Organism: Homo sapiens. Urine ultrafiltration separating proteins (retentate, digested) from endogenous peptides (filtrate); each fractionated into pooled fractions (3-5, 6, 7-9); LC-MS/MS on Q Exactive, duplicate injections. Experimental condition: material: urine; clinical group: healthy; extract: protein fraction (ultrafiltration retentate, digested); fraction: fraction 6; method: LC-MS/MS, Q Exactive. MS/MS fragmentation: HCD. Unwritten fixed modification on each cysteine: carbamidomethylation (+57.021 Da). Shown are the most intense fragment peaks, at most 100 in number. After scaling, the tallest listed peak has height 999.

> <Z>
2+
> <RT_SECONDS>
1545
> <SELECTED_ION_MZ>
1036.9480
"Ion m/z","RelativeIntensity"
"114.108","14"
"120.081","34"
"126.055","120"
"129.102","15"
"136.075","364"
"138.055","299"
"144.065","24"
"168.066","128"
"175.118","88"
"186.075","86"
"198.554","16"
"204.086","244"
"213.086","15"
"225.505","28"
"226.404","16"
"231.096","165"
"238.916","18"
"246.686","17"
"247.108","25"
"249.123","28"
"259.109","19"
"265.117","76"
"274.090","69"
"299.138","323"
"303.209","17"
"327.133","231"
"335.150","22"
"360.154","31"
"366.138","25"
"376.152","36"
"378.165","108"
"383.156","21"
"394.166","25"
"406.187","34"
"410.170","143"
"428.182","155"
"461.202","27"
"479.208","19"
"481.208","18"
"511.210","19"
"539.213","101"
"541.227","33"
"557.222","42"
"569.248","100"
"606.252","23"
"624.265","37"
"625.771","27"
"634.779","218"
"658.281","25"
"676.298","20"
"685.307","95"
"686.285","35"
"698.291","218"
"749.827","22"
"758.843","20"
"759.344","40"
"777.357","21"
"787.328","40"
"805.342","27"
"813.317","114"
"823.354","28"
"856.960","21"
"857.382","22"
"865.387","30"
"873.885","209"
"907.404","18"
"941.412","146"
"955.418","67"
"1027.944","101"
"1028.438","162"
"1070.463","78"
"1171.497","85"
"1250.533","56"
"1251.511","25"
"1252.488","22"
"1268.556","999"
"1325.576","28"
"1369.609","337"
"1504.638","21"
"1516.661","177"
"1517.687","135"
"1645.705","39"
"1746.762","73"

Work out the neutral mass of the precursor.
First m/z − 1.00728, then × 2: 2071.881 Da.

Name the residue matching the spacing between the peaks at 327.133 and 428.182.
The match is threonine (T): gap 101.049, residue mass 101.048.

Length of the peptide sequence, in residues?
Length: 16 residues.

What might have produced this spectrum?
YYTEFTPTEKDEYACR (0.99)

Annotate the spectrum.
1268.556: y10, 136.075: immonium Y, 1369.609: y11, 299.138: a2, 327.133: b2, 634.779: y10^2, 698.291: y5, 873.885: y14^2, 1516.661: y12, 231.096: internal-TE, 1028.438: prec-17^2, 428.182: b3, 941.412: y7, 410.170: b3-18, 813.317: y6, 378.165: internal-TEF, 1027.944: prec-18^2, 539.213: b4-18, 569.248: y4, 685.307: y11^2, 175.118: y1, 1171.497: y9, 1070.463: y8, 265.117: internal-YT, 1746.762: y14, 955.418: y15^2, 1250.533: y10-18, 557.222: b4, 787.328: b6-18, 1645.705: y13, 686.285: b5-18, 120.081: immonium F, 406.187: y3, 541.227: internal-YTEF, 360.154: internal-TEF-18, 823.354: y13^2, 249.123: internal-FT, 805.342: b6, 625.771: y10-18^2, 1251.511: y10-17, 247.108: internal-YT-18, 335.150: y2, 749.827: y12-18^2, 1504.638: b12, 676.298: y11-18^2, 758.843: y12^2, 213.086: internal-TE-18

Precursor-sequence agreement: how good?
We calculate m/z 1036.9489, so the error is -0.9 ppm.

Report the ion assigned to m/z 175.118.
It is y1 at m/z 175.118: the last residue (R), charge 1+.

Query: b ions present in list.
b2, b3, b4, b6 and b12.

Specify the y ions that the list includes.
y1, y2, y3, y4, y5, y6, y7, y8, y9, y10, y11, y12, y13, y14 and y15.